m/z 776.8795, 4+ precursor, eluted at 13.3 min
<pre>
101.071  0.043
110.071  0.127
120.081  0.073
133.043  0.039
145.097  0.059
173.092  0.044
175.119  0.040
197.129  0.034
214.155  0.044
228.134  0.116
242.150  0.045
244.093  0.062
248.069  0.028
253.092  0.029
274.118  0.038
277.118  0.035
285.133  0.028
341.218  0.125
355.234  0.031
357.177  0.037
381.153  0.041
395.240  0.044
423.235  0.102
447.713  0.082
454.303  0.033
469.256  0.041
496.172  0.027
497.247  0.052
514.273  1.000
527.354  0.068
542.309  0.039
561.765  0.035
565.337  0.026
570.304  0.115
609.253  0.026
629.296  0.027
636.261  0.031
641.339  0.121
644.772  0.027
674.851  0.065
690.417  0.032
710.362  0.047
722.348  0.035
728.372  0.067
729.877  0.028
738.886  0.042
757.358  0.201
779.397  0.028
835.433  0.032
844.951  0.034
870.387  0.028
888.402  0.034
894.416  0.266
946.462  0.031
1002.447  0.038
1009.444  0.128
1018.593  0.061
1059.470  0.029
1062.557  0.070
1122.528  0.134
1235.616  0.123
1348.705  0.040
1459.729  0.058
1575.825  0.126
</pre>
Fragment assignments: imm Q = 101.071 | imm H = 110.071 | imm F = 120.081 | imm C(cam) = 133.043 | a2 = 145.097 | b2 = 173.092 | y1 = 175.119 | int QI-CO = 214.155 | int VQ = 228.134 | int QI = 242.150 | int DQ = 244.093 | int SC[Carbamidomethyl] = 248.069 | int DH = 253.092 | int HF = 285.133 | int QIV = 341.218 | int QLL = 355.234 | int DQI = 357.177 | int DHGA = 381.153 | a4 = 395.240 | b4 = 423.235 | y8^2 = 447.713 | int IVQL = 454.303 | int ALHF = 469.256 | y4-NH3 = 497.247 | y4 = 514.273 | a5 = 542.309 | y10^2 = 561.765 | b5 = 570.304 | y5 = 629.296 | b12-NH3^2 = 636.261 | b6 = 641.339 | b12^2 = 644.772 | y12^2 = 674.851 | b7-H2O = 710.362 | b7 = 728.372 | y13-H2O^2 = 729.877 | y13^2 = 738.886 | y7 = 757.358 | y15^2 = 844.951 | b8-H2O = 870.387 | b8 = 888.402 | y8 = 894.416 | b9 = 1002.447 | y9 = 1009.444 | b10 = 1059.470 | y10 = 1122.528 | y11 = 1235.616 | y12 = 1348.705 | y13-NH3 = 1459.729 | y14 = 1575.825
Proposed sequence: TALHFASC[Carbamidomethyl]NGNDQIVQLLLDHGADPNQR
Match probability: 0.99
Modifications: carbamidomethylation on C8
Calculated monoisotopic mass: 3103.4894 Da
Error: -0.2 ppm
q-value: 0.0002
Measured neutral mass: 3103.489 Da

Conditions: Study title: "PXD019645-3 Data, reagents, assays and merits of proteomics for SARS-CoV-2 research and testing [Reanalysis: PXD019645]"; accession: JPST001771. The sample: material: cells. enzyme=trypsin. Which instrument? Orbitrap Fusion Lumos.